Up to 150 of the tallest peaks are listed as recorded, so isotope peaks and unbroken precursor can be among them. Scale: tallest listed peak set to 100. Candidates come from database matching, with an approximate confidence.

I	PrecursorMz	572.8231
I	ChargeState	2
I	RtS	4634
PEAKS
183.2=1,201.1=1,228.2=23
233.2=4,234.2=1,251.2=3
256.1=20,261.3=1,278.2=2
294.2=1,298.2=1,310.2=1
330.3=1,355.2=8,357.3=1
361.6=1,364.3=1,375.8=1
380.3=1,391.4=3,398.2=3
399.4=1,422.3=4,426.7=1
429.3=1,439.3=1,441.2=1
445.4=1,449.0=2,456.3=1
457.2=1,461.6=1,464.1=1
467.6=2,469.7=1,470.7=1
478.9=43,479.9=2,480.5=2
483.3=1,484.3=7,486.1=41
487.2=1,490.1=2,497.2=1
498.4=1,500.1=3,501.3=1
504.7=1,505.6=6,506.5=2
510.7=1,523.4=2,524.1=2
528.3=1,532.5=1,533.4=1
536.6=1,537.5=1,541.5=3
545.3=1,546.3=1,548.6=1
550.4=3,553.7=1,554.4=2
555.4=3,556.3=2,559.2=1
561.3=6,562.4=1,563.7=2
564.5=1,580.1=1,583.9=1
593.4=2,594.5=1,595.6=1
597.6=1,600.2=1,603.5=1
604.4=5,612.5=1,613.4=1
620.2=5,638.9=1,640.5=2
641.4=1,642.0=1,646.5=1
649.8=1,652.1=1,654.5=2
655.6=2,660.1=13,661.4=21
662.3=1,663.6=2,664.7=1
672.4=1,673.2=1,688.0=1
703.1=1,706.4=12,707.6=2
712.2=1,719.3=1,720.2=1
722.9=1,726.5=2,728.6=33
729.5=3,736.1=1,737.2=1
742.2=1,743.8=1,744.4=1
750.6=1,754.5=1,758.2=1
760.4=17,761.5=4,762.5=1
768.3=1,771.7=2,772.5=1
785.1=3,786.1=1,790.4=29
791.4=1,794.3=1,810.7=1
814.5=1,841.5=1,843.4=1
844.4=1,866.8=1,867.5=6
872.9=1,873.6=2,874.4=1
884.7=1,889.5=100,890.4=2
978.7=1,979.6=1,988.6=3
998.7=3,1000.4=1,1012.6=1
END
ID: [Carbamidomethyl]-VVVEGVNIMK (fairly high, 85%)
Chemical formula: C50H89N13O15S | Calculated mass: 1143.6322 Da | Explained intensity: 42% | Protein: Large ribosomal subunit protein uL24 (rplX, A6QJ81) | Neutral mass: 1143.632 Da
Matched peaks: 889.5 y8, 790.4 y7, 228.2 a2, 661.4 y6, 256.1 b2, 355.2 b3, 484.3 b4, 867.5 b8, 604.4 y5, 988.6 y9, 998.7 b9, 391.4 y3, 890.4 y8 iso1, 791.4 y7 iso1, 662.3 y6 iso1

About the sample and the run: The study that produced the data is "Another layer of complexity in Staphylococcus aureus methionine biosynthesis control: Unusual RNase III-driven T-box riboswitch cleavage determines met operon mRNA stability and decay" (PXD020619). The specimen is from Staphylococcus aureus subsp. aureus str. Newman. Conditions of this sample: strain: Newman; material: cells; medium: chemically defined medium without methionine; treatment: methionine addition after methionine deprivation; dose: 10 mM methionine; time: 240 min after methionine addition; method: Orbitrap Elite, label-free. Enzymatic digestion was performed using trypsin. Method used for fragmentation: CID. Expect fragment mass errors of up to 0.5 m/z.